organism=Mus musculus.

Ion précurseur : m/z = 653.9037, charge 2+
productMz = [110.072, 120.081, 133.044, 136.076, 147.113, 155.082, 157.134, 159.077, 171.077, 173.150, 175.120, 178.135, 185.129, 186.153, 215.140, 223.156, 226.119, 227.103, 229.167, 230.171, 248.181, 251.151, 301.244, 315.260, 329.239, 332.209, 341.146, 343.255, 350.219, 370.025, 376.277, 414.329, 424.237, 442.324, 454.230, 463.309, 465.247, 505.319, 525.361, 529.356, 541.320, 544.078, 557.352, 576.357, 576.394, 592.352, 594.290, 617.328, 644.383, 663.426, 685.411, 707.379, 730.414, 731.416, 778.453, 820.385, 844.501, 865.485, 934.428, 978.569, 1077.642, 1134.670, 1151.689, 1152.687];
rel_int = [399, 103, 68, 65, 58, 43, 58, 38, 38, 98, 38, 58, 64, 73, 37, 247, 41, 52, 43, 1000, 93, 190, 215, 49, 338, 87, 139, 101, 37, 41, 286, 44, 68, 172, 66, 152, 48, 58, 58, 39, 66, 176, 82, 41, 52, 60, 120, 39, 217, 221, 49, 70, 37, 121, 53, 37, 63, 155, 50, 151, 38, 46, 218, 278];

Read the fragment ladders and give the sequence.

Given a precursor m/z of 653.9037 and a charge of 2+, the neutral mass equals 1305.793 Da.

Here is the y series, read from the C-terminus and starting from water plus a proton (19.018):
y1 376.277: +357.259 = K(+229.16)
y2 463.309: +87.032 = S
y? 865.485: +402.176 = a gap (residues unknown)
y? 978.569: +113.084 = L/I
Spacing between the final y ion and MH+: 328.23 = V with the terminal +229.16

b series, reading in from the N-terminus, initial value a proton (1.007):
b1 329.239: +328.232 = V with the terminal +229.16
b2 442.324: +113.085 = L/I
b3 557.352: +115.028 = perhaps D
b5 844.501: +287.149 = a gap (could be M + R, in either order)
Going from the last b ion to the whole peptide (MH+ minus water): 444.29 = a gap (could be K(+229.16) + S, in either order)

The steps fix [TMT6plex]-VL(115.028 Da)(287.149 Da)SK[TMT6plex], where a mass stands for residues that they leave open. Any L could be I.

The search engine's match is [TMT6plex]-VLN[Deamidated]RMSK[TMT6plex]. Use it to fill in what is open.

115.028 Da is N[Deamidated], whose residues add up to 115.027.
287.149 Da is RM, whose residues add up to 287.142.
Peptide mass: 1305.784 Da (calculated).

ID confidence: 85%
Competing matches: [TMT6plex]-VLSDMK[TMT6plex]R	5%
Marked peaks under the best match: 230.171 -> tag ion; 301.244 -> a1+; 329.239 -> b1+; 376.277 -> y1+; 414.329 -> a2+; 424.237 -> y5-H2O++; 442.324 -> b2+; 463.309 -> y2+; 529.356 -> a3+; 557.352 -> b3+; 844.501 -> b5+; 865.485 -> y5+; 978.569 -> y6+